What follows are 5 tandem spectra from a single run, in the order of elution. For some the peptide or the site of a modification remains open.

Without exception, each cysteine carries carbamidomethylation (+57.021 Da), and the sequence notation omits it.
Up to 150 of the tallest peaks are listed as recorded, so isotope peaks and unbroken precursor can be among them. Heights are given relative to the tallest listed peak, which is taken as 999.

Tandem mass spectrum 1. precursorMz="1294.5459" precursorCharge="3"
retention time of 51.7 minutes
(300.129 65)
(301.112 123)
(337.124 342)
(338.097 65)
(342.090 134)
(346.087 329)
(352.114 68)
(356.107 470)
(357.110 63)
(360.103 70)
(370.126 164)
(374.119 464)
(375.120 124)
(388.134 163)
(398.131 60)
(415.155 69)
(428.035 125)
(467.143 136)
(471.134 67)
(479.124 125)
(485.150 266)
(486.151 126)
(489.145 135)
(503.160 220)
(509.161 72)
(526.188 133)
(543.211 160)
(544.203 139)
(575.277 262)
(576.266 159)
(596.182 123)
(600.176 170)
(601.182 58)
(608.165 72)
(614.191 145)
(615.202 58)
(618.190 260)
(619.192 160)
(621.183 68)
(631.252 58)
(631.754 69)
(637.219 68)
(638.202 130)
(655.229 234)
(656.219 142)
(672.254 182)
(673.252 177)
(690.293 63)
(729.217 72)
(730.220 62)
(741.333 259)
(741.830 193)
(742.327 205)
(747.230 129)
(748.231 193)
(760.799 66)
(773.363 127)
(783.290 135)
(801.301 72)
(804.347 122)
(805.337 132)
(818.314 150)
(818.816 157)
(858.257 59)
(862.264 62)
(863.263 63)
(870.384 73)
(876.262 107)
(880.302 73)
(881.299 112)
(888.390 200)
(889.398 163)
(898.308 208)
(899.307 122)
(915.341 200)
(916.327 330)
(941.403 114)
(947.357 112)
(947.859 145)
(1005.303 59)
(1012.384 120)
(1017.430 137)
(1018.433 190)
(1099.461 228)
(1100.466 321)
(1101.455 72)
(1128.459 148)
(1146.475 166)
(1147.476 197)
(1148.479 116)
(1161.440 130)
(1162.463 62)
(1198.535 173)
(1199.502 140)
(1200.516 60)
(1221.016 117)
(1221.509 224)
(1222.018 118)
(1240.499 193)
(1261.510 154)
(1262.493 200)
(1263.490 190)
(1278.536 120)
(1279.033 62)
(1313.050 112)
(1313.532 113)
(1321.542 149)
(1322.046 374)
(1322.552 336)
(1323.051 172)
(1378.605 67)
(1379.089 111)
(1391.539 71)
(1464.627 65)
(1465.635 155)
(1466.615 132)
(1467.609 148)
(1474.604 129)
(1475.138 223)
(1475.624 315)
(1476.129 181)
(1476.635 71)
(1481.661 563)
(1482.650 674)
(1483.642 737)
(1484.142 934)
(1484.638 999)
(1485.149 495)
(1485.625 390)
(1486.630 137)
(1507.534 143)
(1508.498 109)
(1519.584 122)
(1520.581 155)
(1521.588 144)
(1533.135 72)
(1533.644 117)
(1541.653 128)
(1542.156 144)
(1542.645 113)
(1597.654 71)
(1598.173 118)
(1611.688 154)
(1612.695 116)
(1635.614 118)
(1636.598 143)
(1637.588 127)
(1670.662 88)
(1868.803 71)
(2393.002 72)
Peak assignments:
| m/z | ion |
|---|---|
| 300.129 | QGN internal |
| 301.112 | b3 |
| 356.107 | EQ(deam)D-H2O internal |
| 357.110 | EQ(deam)D-H2O internal M+1 |
| 374.119 | EQ(deam)D internal |
| 375.120 | EQ(deam)D internal M+1 |
| 388.134 | EEE internal |
| 398.131 | b4-NH3 |
| 415.155 | b4 |
| 526.188 | b5-NH3 |
| 543.211 | b5 |
| 575.277 | y5 |
| 655.229 | b6-NH3 |
| 672.254 | b6 |
| 690.293 | y6 |
| 741.333 | y14++ |
| 741.830 | y14++ M+1 |
| 742.327 | y14++ M+2 |
| 783.290 | b7-H2O |
| 801.301 | b7 |
| 804.347 | y7 |
| 898.308 | b8-H2O |
| 899.307 | b8-H2O M+1 |
| 916.327 | b8 |
| 941.403 | y8 |
| 1099.461 | y10 |
| 1198.535 | y11 |
| 1221.016 | y22++ |
| 1221.509 | y22++ M+1 |
| 1222.018 | y22++ M+2 |
| 1240.499 | b11 |
| 1313.050 | y24-NH3++ |
| 1321.542 | y24++ |
| 1322.046 | y24++ M+1 |
| 1322.552 | y24++ M+2 |
| 1323.051 | y24++ M+3 |
| 1464.627 | y14-NH3 |
| 1475.138 | y27-NH3++ |
| 1481.661 | y14 |
| 1483.642 | y27++ |
| 1484.142 | y27++ M+1 |
| 1484.638 | y27++ M+2 |
| 1485.149 | y27++ M+3 |
Peptide call: DQGNQEQ(deam)DPNISNGEEEEEKEPGEVGTHNDNQEGK
Certainty: likely, 65%
Also possible: DQGNQEQDPNISN(deam)GEEEEEKEPGEVGTHNDNQEGK (long shot, 10%); DQGNQ(deam)EQDPNISNGEEEEEKEPGEVGTHNDNQEGK (long shot, 5%); other (long shot, 20%)
The peaks do not settle the modification site.
Measured neutral mass: 3880.616 Da

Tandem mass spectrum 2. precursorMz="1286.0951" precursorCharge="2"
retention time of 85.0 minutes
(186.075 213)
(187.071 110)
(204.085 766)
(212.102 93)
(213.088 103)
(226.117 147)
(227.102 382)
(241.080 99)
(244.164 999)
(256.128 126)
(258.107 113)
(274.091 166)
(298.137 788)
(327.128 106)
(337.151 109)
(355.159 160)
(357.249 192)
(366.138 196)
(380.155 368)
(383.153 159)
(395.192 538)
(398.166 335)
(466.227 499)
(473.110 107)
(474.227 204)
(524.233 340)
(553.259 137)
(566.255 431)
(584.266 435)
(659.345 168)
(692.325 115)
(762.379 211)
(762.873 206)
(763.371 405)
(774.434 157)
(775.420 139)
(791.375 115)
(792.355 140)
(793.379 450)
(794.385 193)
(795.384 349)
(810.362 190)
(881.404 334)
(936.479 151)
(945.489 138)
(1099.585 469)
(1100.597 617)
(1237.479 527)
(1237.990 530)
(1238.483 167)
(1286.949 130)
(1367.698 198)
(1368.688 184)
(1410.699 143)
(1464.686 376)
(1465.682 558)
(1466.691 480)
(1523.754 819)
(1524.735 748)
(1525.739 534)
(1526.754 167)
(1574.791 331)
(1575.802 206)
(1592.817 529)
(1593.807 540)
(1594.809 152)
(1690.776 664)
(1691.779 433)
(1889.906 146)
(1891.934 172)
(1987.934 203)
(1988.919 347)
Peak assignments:
| m/z | ion |
|---|---|
| 187.071 | b2 |
| 244.164 | y2 |
| 256.128 | ASP internal |
| 258.107 | b3 |
| 298.137 | APE internal |
| 357.249 | y3 |
| 395.192 | PAPE internal |
| 398.166 | b5-H2O |
| 466.227 | PAPEA internal |
| 566.255 | b7-H2O |
| 584.266 | b7 |
| 775.420 | y7 |
| 792.355 | b9-H2O |
| 810.362 | b9 |
| 881.404 | b10 |
| 945.489 | y18-H3PO4++ |
| 1100.597 | y10 |
| 1367.698 | y13-H3PO4 |
| 1465.682 | y13 |
| 1466.691 | y13 M+1 |
| 1592.817 | y15-H3PO4 |
| 1593.807 | y15-H3PO4 M+1 |
| 1594.809 | y15-H3PO4 M+2 |
| 1690.776 | y15 |
| 1691.779 | y15 M+1 |
| 1987.934 | y18 |
Peptide call: EGAASPAPEAPQPT(ph)SPVETSTQ(deam)LPK
Certainty: likely, 80%
Also possible: EGAASPAPEAPQ(deam)PT(ph)SPVETSTQLPK (long shot, 5%)
Measured neutral mass: 2570.176 Da

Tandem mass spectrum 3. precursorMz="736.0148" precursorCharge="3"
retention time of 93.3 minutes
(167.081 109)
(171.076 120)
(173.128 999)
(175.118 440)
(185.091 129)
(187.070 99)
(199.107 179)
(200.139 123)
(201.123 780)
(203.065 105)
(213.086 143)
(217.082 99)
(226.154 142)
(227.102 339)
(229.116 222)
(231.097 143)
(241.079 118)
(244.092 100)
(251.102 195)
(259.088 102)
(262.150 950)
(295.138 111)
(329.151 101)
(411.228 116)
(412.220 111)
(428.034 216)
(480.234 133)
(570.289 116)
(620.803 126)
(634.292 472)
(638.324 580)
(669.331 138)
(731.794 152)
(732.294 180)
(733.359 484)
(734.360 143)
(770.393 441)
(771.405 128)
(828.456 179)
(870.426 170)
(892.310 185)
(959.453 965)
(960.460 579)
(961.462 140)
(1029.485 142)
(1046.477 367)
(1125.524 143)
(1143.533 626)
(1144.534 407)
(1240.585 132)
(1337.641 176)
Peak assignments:
| m/z | ion |
|---|---|
| 167.081 | SP-H2O internal |
| 173.128 | a2 |
| 175.118 | y1 |
| 185.091 | SP internal |
| 187.070 | AD internal |
| 199.107 | PE-CO internal |
| 201.123 | b2 |
| 203.065 | DS internal |
| 226.154 | PK internal |
| 227.102 | PE internal |
| 229.116 | EV internal |
| 262.150 | y2 |
| 480.234 | y8++ |
| 620.803 | y11++ |
| 634.292 | y5 |
| 669.331 | y12++ |
| 733.359 | y6 |
| 734.360 | y6 M+1 |
| 770.393 | b8-H3PO4 |
| 959.453 | y8 |
| 960.460 | y8 M+1 |
| 961.462 | y8 M+2 |
| 1046.477 | y9 |
| 1125.524 | y10-H2O |
| 1143.533 | y10 |
| 1144.534 | y10 M+1 |
| 1240.585 | y11 |
| 1337.641 | y12 |
Peptide call: SLSPKSTS(ph)PPPSPEVWADSR selected as M+1
Certainty: toss-up, 40%
Also possible: SLS(ph)PKSTSPPPSPEVWADSR selected as M+1 (long shot, 35%); SLSPKS(ph)TSPPPSPEVWADSR selected as M+1 (long shot, 15%); SLSPKST(ph)SPPPSPEVWADSR selected as M+1 (long shot, 5%)
The peaks do not settle the modification site.
Measured neutral mass: 2205.023 Da (M+1 peak)

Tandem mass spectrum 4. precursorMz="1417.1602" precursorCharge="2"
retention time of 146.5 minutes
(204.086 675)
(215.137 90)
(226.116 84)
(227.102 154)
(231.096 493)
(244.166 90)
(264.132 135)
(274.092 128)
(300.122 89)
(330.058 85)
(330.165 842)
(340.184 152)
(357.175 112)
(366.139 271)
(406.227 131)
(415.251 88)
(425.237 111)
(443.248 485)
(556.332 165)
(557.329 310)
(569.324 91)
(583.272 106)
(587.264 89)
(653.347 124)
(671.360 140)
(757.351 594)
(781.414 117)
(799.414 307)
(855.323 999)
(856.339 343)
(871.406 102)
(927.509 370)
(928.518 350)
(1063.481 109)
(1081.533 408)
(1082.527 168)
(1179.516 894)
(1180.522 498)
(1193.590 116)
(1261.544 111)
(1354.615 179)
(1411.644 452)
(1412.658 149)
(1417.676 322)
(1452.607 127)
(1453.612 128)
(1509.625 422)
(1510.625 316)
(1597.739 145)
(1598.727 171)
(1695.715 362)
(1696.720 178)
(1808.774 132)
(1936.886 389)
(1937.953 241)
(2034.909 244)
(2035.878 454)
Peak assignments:
| m/z | ion |
|---|---|
| 226.116 | QP internal |
| 227.102 | PE internal |
| 231.096 | b2 |
| 244.166 | y2 |
| 330.165 | b3 |
| 340.184 | PEI internal |
| 357.175 | LDQ internal |
| 415.251 | a4 |
| 425.237 | b4-H2O |
| 443.248 | b4 |
| 556.332 | b5 |
| 653.347 | b6-H2O |
| 671.360 | b6 |
| 757.351 | y7-H3PO4 |
| 781.414 | b7-H2O |
| 799.414 | b7 |
| 855.323 | y7 |
| 871.406 | y8-H3PO4 |
| 1081.533 | y10-H3PO4 |
| 1082.527 | y10-H3PO4 M+1 |
| 1179.516 | y10 |
| 1180.522 | y10 M+1 |
| 1354.615 | y13-H3PO4 |
| 1411.644 | y14-H3PO4 |
| 1412.658 | y14-H3PO4 M+1 |
| 1452.607 | y13 |
| 1453.612 | y13 M+1 |
| 1509.625 | y14 |
| 1510.625 | y14 M+1 |
| 1597.739 | y15-H3PO4 |
| 1695.715 | y15 |
| 1696.720 | y15 M+1 |
| 1808.774 | y16 |
| 1936.886 | y18-H3PO4 |
| 2034.909 | y18 |
Peptide call: TEVLLDQPEIWGSGQ(deam)PINPS(ph)MESPK
Certainty: very likely, 90%
Also possible: nothing close
Bond coverage: 13 of 24
Measured neutral mass: 2832.306 Da

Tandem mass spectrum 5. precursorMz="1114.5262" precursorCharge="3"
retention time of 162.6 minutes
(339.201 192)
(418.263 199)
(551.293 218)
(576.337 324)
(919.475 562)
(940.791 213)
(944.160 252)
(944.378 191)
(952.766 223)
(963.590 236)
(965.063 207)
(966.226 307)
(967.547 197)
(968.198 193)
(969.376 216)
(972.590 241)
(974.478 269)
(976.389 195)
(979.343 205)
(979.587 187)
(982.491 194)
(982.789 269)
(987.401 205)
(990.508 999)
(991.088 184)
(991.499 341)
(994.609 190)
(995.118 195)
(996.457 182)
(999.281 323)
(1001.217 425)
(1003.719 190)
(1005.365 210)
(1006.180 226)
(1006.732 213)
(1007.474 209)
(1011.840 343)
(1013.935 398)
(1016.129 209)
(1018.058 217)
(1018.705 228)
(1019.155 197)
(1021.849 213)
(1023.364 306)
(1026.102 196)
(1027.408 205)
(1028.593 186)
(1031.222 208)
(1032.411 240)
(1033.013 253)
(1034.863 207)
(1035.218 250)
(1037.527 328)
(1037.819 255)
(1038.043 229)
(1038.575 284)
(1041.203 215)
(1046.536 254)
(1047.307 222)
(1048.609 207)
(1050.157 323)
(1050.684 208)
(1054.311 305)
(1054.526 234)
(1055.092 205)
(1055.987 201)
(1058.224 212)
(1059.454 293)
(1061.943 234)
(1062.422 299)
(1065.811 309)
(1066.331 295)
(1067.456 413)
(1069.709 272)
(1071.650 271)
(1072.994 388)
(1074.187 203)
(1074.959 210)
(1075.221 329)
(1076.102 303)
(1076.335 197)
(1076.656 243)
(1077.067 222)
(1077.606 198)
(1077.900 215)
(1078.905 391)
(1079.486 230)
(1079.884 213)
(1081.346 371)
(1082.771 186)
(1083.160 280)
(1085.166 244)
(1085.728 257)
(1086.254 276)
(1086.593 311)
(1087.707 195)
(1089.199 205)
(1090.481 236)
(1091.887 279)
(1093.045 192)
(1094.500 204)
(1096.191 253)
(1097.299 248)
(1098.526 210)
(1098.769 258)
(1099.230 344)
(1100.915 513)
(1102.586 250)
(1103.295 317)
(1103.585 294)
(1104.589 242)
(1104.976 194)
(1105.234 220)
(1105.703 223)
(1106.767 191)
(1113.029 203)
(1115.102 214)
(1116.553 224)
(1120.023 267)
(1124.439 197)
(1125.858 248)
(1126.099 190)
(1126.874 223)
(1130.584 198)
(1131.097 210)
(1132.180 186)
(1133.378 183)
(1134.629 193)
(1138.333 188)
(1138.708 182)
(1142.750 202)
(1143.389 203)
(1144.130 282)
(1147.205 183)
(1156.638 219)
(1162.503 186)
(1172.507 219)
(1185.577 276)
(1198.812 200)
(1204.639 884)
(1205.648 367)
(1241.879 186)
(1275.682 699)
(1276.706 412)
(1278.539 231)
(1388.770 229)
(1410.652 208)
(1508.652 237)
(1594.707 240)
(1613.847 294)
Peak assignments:
| m/z | ion |
|---|---|
| 418.263 | y4 |
| 551.293 | b5 |
| 576.337 | y6 |
| 919.475 | y9 |
| 990.508 | y10 |
| 1032.411 | b10-H2O |
| 1059.454 | b20-H2O++ |
| 1103.585 | y11 |
| 1104.589 | y11 M+1 |
| 1204.639 | y12 |
| 1205.648 | y12 M+1 |
| 1275.682 | y13 |
| 1278.539 | b12 |
| 1388.770 | y14 |
Peptide call: HLSNVS(ph)STGSIDM(ox)VDSPQLATLADEVSASLAK selected as M+2
Certainty: long shot, 30%
Also possible: HLSNVSS(ph)TGSIDM(ox)VDSPQLATLADEVSASLAK selected as M+2 (long shot, 30%); HLSNVSSTGS(ph)IDM(ox)VDSPQLATLADEVSASLAK selected as M+2 (long shot, 10%); HLSNVSST(ph)GSIDM(ox)VDSPQLATLADEVSASLAK selected as M+2 (long shot, 10%); other (long shot, 20%)
The peaks do not settle the modification site.
Measured neutral mass: 3340.557 Da (M+2 peak)

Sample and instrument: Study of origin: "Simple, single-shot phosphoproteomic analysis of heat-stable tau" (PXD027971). Species listed for the study: Macaca mulatta and Rattus norvegicus. Experimental condition: material: dorsolateral prefrontal cortex; time: 7 years of age; age group: young; extract: heat-stable fraction, TiO2 phosphopeptide enrichment. Protein digestion was performed with trypsin. Spectra from Q Exactive.